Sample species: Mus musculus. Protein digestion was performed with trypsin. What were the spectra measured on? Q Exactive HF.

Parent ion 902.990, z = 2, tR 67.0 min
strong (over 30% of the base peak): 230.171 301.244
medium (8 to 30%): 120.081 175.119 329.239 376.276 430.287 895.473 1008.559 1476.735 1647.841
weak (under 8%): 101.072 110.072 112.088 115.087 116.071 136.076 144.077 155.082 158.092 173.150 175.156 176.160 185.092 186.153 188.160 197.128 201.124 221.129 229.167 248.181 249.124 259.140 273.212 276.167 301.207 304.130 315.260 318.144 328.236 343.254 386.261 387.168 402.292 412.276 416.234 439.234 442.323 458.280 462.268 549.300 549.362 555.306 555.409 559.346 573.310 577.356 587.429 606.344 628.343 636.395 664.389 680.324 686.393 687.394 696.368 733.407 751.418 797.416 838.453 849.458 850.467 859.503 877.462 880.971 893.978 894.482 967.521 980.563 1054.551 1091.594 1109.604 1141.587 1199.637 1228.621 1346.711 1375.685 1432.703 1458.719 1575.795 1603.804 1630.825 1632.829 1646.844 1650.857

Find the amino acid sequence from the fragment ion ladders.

Since the precursor at m/z 902.990 has charge 2+, its neutral mass is 1803.965 Da.

Series: y; read from: C-terminus; start: water plus a proton (19.018):
y1 175.119: +156.101 = R
y2 276.167: +101.048 = T
y4 462.268: +186.101 = a gap (could be S + V, in either order)
y5 549.300: +87.032 = S
y6 696.368: +147.068 = F
y7 797.416: +101.048 = T
y9 967.521: +170.105 = a gap (could be A + V, or G + L/I, in either order)
y10 1054.551: +87.030 = S
y11 1141.587: +87.036 = S
y12 1228.621: +87.034 = S
y13 1375.685: +147.064 = F
y14 1476.735: +101.050 = T
End of the y ladder to MH+: 328.24 = V with the terminal +229.16

b ladder, starting at 1.007 for a proton, read from the N-terminus:
b1 329.239: +328.232 = V with the terminal +229.16
b2 430.287: +101.048 = T
b3 577.356: +147.069 = F
b4 664.389: +87.033 = S
b5 751.418: +87.029 = S
b6 838.453: +87.035 = S
b7 895.473: +57.020 = G
b8 1008.559: +113.086 = L/I
b9 1109.604: +101.045 = T

That gives [+229.1629]-VTFSSSGLTFS[186.101 Da]TR; these steps do not settle the rest. L is written for L/I.

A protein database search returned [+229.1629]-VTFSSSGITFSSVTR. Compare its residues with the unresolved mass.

SV accounts for the 186.101 gap (calc. 186.100).
The whole peptide comes to 1803.957 Da, against 1803.965 measured.

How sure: 0.99
Explained peaks: 230.171 (tag ion) | 301.244 (a1) | 329.239 (b1) | 175.119 (y1) | 1476.735 (y14) | 895.473 (b7) | 120.081 (Imm-F) | 430.287 (b2) | 1008.559 (b8) | 577.356 (b3) | 1228.621 (y12) | 1375.685 (y13) | 664.389 (b4) | 967.521 (y9) | 259.140 (y2-NH3) | 158.092 (y1-NH3) | 112.088 (Imm-R-NH3) | 221.129 (int. TF-CO) | 1141.587 (y11) | 1054.551 (y10) | 894.482 (precursor-NH3++) | 1109.604 (b9) | 249.124 (int. TF) | 1091.594 (b9-H2O) | 549.362 (a3) | 797.416 (y7) | 877.462 (b7-H2O) | 696.368 (y6) | 751.418 (b5) | 980.563 (a8) | 838.453 (b6) | 276.167 (y2) | 402.292 (a2) | 201.124 (int. VT) | 412.276 (b2-H2O) | 893.978 (precursor-H2O++) | 462.268 (y4) | 549.300 (y5) | 733.407 (b5-H2O) | 1458.719 (y14-H2O) | 559.346 (b3-H2O) | 636.395 (a4)